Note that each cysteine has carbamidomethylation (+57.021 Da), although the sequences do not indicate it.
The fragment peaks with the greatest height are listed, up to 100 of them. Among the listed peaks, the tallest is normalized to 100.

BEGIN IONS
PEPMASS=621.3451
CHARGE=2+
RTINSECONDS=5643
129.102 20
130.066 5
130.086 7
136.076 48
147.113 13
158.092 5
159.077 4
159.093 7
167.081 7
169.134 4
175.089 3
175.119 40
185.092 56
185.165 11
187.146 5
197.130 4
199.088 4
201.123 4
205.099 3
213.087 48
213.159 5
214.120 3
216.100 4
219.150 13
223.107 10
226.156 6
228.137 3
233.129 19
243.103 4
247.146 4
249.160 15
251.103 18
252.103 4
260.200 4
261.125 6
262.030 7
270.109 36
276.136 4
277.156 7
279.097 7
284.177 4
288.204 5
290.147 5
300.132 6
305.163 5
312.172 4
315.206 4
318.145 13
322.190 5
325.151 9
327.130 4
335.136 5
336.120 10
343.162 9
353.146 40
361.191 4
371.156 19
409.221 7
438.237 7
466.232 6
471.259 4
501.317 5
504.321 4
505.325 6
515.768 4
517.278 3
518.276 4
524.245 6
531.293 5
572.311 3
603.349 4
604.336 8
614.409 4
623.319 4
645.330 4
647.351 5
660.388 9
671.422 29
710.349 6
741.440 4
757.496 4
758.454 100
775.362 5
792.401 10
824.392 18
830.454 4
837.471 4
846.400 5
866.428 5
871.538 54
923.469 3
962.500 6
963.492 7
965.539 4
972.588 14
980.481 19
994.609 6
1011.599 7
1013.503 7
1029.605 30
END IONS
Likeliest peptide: [Delta:H(2)C(2)]-DAGTISGLNVLR [good, 85%]
Modified residues: an acetaldehyde adduct on the N-terminus | Precursor mass error: -1.5 ppm | Matched intensity: 49% | Bond coverage: 8 of 11 | From protein: Heat shock 70 kDa protein cognate 4 (BmHSC70-4, Q8N0P2) | Protein positions: 160-171 | Organism: Bombyx mori | Stretches of unproven order: D1-A2, G7-L8, N9-V10
Explained peaks: y7 (758.454), a2 (185.092), y8 (871.538), b2 (213.087), y1 (175.119), b4-H2O (353.146), b3 (270.109), y10 (1029.605), y6 (671.422), b4 (371.156), y9 (972.588), internal VL-CO (185.165), a4 (343.162), y10-H2O (1011.599), b5-H2O (466.232), y2 (288.204), y4 (501.317), internal VL (213.159), y1-NH3 (158.092), internal GT (159.077), internal IS (201.123), internal NV (214.120), internal LN (228.137)

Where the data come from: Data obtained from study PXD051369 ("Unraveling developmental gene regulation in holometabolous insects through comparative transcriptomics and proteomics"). The sample is from Bombyx mori. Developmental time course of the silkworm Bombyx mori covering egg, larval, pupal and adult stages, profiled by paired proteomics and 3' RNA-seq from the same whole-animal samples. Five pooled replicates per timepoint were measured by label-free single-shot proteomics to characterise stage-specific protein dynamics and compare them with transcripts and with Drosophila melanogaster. The sample: material: whole animal; time: egg, freshly laid (white); stage: egg. Proteolysis: trypsin. Instrument and fragmentation method: Orbitrap Exploris 480, HCD.